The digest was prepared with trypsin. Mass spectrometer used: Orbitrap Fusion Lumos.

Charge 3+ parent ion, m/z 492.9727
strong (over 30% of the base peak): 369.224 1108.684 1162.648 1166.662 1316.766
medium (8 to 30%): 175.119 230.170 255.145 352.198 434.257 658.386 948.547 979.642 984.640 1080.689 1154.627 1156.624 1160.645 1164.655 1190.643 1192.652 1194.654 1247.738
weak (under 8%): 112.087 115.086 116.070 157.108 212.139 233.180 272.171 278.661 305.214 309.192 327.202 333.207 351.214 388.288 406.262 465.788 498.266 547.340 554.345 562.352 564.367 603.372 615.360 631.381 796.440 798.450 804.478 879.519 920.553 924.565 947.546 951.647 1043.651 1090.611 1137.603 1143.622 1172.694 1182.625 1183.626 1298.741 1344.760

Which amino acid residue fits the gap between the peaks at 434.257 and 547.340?
Delta = 113.083; match: leucine or isoleucine (L/I) (residue mass 113.084).

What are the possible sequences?
1) [TMTpro]-ELK[TMTpro]EPPR | 99%

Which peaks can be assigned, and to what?
112.087 (Imm-R-NH3) | 157.108 (y1-H2O) | 175.119 (y1) | 255.145 (y2-NH3) | 272.171 (y2) | 305.214 (intact tag) | 351.214 (y3-H2O) | 352.198 (y3-NH3) | 369.224 (y3) | 406.262 (a1) | 434.257 (b1) | 465.788 (y5(2+)) | 498.266 (y4) | 547.340 (b2) | 603.372 (b5(2+)) | 951.647 (a3) | 979.642 (b3) | 1043.651 (y6) | 1080.689 (a4) | 1108.684 (b4)

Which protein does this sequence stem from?
Dihydrofolate reductase (Dhfr, P00375), residues 79 to 85.

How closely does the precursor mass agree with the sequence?
Since the calculated m/z is 492.9725, the error works out to +0.4 ppm.